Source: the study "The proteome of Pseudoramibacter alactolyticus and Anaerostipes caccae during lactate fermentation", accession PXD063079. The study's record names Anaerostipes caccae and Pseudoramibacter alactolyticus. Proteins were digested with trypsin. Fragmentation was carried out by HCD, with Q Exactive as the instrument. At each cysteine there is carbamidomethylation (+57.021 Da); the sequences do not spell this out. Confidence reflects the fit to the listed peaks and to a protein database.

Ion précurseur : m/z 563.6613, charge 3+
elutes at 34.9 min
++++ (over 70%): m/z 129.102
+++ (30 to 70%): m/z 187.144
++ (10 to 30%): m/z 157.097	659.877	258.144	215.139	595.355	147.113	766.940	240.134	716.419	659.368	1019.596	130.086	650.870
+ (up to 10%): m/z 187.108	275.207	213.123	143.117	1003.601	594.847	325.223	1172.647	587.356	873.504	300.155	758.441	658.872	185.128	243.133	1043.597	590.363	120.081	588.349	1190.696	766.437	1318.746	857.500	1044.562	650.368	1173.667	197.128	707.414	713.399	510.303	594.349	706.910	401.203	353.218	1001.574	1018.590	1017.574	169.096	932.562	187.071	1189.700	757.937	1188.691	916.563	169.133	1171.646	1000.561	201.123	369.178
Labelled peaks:
* 147.113 = y_1
* 275.207 = y_2
* 932.562 = y_8
* 1019.596 = y_9
* 510.303 = y_9^2+
* 1189.700 = y_11
* 595.355 = y_11^2+
* 1318.746 = y_12
* 659.877 = y_12^2+
* 716.419 = y_13^2+
* 766.940 = y_14^2+
* 157.097 = b_2
* 258.144 = b_3
* 130.086 = y_1-17
* 650.870 = y_12-18^2+
* 707.414 = y_13-18^2+
* 757.937 = y_14-18^2+
* 240.134 = b_3-18
* 353.218 = b_4-18
* 129.102 = a_2
* 187.071 = int. EG
* 187.144 = int. TL-28
* 197.128 = int. TL-18
* 201.123 = int. VT
* 215.139 = int. TL
* 243.133 = int. LE
* 300.155 = int. LEG
* 401.203 = int. TLEG
* 120.081 = imm(F)
* 758.441 = y_14-18^2+ 13C
* 1190.696 = y_11 13C
Potential peptides:
- GVTLEGISGLRP[+15.9949]AFKK [50%]
Observed mass: 1687.962 Da